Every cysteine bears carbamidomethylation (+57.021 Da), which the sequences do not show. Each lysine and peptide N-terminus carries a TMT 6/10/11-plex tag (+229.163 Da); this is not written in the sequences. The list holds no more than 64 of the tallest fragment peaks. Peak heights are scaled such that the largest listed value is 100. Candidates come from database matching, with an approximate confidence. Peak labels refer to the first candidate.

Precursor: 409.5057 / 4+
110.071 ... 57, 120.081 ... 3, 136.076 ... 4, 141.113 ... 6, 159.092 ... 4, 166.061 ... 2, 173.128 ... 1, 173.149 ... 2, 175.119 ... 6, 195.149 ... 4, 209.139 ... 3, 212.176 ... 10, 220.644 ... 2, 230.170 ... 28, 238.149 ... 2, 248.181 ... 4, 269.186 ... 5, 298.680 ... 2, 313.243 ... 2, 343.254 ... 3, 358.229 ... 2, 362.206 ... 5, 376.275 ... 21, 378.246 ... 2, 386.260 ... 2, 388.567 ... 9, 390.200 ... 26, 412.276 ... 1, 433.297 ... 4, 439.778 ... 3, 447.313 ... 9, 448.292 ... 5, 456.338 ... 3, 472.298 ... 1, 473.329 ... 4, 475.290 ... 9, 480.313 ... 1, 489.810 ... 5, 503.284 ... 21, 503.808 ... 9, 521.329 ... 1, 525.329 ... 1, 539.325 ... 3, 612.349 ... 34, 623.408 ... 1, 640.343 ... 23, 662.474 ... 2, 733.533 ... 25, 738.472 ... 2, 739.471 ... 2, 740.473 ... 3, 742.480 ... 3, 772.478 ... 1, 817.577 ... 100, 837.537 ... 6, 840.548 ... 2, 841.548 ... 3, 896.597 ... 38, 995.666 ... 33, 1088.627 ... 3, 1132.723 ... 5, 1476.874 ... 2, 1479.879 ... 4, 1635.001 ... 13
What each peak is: 110.071: immonium H | 896.597: y3 | 612.349: a3 | 995.666: y4 | 230.170: tag ion | 390.200: b1 | 733.533: y2 | 640.343: b3 | 376.275: y1 | 503.284: b2 | 1635.001: p | 475.290: a2 | 362.206: a1 | 1132.723: y5 | 136.076: immonium Y | 378.246: y5^3 | 521.329: YK internal | 623.408: y6^2
Candidate: CIHVYKK
How sure: 0.99
Mods: only the fixed ones | Chemical formula: C67[13C]12H130N15[15N]3O16S | Calculated monoisotopic mass: 1633.9947 Da | Matched intensity: 58% | Bond coverage: 6 of 6 | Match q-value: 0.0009 | Measured neutral mass: 1633.994 Da | Order not fixed by the main ion series: none

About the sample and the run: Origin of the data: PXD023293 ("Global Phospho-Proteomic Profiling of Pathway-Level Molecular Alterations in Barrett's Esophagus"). The sample was taken from Homo sapiens. Recorded for this sample: material: esophageal biopsy; multiplexed: Barrett's esophagus, paired adjacent normal and non-Barrett's control biopsies. Proteolysis was carried out with trypsin. Recorded on Q Exactive HF-X. The peak lists were processed by MaxQuant, which moves fragments of known charge to their 1+ m/z.